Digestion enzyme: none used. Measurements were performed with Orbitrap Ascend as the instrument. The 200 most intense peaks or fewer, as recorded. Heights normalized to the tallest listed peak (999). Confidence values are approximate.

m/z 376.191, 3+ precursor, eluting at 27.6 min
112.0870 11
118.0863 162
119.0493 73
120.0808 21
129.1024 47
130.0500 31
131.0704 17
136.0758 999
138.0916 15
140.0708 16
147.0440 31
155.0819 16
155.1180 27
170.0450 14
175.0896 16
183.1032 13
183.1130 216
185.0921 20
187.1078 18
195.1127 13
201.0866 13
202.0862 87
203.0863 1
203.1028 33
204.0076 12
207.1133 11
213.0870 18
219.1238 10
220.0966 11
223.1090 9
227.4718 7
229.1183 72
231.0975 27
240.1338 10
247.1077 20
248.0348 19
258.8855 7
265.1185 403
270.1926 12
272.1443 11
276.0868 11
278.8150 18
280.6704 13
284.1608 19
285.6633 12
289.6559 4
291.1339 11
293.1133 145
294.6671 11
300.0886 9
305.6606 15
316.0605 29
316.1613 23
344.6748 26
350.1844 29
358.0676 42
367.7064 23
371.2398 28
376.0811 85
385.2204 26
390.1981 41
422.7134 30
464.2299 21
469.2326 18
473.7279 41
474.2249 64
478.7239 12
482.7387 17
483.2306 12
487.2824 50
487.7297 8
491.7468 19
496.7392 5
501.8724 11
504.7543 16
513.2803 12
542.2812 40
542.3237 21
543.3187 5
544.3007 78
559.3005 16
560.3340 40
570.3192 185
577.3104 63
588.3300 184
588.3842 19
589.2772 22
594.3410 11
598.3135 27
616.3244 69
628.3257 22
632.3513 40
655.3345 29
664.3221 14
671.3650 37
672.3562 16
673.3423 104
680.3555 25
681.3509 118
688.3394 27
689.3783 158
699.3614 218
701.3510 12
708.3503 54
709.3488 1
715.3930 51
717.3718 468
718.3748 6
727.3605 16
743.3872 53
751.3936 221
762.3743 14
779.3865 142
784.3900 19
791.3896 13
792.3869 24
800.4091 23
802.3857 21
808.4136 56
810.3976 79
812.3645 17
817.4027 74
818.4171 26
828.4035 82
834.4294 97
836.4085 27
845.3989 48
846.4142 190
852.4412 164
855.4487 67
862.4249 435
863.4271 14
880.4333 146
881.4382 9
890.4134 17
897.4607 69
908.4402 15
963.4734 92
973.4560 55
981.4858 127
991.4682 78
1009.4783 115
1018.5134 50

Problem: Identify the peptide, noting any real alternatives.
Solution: YEKRMATEV [99%]

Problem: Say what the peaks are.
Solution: 118.0863 [y1], 293.1133 [b2], 577.3104 [b4], 708.3503 [b5], 779.3865 [b6], 390.1981 [b6^2], 880.4333 [b7], 1009.4783 [b8], 229.1183 [y2-H2O], 688.3394 [y6-H2O], 344.6748 [y6-H2O^2], 559.3005 [b4-H2O], 862.4249 [b7-H2O], 991.4682 [b8-H2O], 265.1185 [a2], 680.3555 [a5], 751.3936 [a6], 852.4412 [a7], 981.4858 [a8], 487.2824 [internal KRMA], 112.0870 [Imm-R-NH3], 136.0758 [Imm-Y], 709.3488 [b5 M+1], 863.4271 [b7-H2O M+1], 881.4382 [b7 M+1]

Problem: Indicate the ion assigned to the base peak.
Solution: m/z 136.0758 is Imm-Y: the immonium ion of tyrosine.